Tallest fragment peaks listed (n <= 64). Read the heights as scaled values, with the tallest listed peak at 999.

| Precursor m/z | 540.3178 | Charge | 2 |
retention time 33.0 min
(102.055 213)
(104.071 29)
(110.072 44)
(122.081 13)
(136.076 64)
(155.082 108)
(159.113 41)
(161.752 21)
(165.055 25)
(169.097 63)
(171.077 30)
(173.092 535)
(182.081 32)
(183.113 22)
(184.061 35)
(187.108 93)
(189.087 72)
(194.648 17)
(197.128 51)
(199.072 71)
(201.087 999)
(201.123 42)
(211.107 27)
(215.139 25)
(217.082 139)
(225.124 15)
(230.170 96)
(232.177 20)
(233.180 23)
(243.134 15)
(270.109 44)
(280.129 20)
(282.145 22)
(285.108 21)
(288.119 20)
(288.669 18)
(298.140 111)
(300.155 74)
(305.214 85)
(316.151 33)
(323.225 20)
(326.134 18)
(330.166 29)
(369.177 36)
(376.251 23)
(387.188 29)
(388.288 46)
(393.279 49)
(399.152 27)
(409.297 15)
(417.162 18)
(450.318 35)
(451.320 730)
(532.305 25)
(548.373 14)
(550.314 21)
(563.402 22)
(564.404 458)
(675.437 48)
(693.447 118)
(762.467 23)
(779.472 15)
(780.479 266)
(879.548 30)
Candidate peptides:
  AEVSELK[+304.2071] (confidence 0.98)
Neutral mass: 1078.621 Da
Stretches of unproven order: A1-E2
Interpreted peaks: 102.055 Imm-E | 159.113 int VS-CO | 169.097 int VS-H2O | 173.092 a2+ | 187.108 int VS | 189.087 int SE-CO | 199.072 int SE-H2O | 201.087 b2+ | 215.139 int EL-CO | 217.082 int SE | 225.124 int EL-H2O | 243.134 int EL | 282.145 b3-H2O+ | 298.140 int EVS-H2O | 300.155 b3+ | 305.214 whole tag | 316.151 int EVS | 330.166 int SEL | 369.177 b4-H2O+ | 387.188 b4+ | 451.320 y1+ | 564.404 y2+ | 675.437 y3-H2O+ | 693.447 y3+ | 762.467 y4-H2O+ | 780.479 y4+ | 879.548 y5+

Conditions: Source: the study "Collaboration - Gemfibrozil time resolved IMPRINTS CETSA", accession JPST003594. Species: Homo sapiens. The peptides come from proteins digested with trypsin. Measured on Q Exactive (HCD).